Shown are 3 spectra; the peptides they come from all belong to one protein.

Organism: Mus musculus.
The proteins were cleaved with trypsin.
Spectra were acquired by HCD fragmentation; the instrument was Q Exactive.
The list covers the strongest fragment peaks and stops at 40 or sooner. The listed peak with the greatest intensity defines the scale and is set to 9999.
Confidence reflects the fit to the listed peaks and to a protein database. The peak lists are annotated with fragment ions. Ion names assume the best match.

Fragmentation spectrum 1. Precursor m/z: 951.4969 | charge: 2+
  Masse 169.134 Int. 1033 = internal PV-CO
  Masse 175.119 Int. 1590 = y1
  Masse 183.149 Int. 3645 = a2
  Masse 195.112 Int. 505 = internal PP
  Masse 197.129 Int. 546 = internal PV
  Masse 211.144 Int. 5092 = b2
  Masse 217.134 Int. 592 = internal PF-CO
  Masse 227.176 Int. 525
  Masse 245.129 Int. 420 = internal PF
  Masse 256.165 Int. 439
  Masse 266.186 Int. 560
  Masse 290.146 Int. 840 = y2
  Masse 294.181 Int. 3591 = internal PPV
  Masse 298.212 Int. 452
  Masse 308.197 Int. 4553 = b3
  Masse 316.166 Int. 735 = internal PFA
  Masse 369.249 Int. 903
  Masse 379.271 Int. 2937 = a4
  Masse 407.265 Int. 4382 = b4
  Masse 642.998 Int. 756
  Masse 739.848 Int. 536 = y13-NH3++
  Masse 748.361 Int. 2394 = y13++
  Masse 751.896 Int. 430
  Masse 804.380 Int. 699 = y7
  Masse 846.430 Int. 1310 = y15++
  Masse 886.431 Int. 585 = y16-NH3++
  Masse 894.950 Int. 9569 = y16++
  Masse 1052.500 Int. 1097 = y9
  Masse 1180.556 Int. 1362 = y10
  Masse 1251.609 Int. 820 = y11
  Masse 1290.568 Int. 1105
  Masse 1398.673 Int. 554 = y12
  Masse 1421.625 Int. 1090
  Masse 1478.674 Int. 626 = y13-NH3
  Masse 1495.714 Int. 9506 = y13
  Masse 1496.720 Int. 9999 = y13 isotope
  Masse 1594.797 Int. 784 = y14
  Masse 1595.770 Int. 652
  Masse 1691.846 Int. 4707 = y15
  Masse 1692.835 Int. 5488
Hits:
#1 LPPVPFAQTFGTNLEDR (prob. 99%)

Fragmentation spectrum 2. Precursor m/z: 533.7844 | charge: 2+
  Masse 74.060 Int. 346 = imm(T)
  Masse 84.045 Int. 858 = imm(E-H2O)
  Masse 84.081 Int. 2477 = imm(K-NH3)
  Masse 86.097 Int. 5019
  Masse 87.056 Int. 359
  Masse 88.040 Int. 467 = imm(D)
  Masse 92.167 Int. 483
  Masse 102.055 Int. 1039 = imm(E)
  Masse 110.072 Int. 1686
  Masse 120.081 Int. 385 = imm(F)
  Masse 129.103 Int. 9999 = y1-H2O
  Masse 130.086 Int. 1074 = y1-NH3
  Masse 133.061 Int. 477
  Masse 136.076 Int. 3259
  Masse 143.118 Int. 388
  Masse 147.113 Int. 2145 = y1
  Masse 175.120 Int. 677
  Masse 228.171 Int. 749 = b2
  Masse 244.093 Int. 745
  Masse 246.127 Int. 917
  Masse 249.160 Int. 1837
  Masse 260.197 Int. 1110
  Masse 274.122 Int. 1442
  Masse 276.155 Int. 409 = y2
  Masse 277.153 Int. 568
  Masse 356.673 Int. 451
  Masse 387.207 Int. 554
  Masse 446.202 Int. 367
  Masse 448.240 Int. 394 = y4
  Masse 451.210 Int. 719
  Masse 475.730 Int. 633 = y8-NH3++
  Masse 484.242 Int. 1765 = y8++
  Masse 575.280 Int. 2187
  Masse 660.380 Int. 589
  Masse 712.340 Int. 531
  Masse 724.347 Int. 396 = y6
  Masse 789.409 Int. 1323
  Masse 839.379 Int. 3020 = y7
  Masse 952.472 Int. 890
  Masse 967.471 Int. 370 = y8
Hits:
#1 VKDEFTAEK (prob. 90%)

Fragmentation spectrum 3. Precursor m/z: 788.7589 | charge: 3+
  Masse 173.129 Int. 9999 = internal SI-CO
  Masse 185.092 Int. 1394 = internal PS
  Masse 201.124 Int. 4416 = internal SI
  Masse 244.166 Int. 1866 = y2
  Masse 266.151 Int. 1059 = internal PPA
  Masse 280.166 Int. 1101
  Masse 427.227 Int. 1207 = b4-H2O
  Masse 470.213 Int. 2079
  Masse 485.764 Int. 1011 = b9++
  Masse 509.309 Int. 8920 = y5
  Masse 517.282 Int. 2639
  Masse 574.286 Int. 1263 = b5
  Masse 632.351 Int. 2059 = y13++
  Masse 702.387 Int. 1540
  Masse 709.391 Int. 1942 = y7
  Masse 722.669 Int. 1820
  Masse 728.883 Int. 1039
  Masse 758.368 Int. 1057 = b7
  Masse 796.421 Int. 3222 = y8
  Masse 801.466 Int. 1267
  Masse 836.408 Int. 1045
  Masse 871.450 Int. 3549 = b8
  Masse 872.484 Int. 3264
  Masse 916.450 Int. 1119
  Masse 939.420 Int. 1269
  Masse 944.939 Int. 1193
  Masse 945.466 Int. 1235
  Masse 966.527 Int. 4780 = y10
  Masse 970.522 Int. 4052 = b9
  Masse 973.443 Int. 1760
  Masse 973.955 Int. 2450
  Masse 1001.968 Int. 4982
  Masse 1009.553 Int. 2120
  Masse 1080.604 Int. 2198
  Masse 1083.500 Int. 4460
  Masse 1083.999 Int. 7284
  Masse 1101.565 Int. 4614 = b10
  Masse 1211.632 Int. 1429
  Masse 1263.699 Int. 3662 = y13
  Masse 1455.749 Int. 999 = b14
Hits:
#1 KQSTEPSIVMPSIGLSAEPPAPK (prob. 99%)

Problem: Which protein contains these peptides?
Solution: Microtubule-associated protein 2 (Map2, P20357).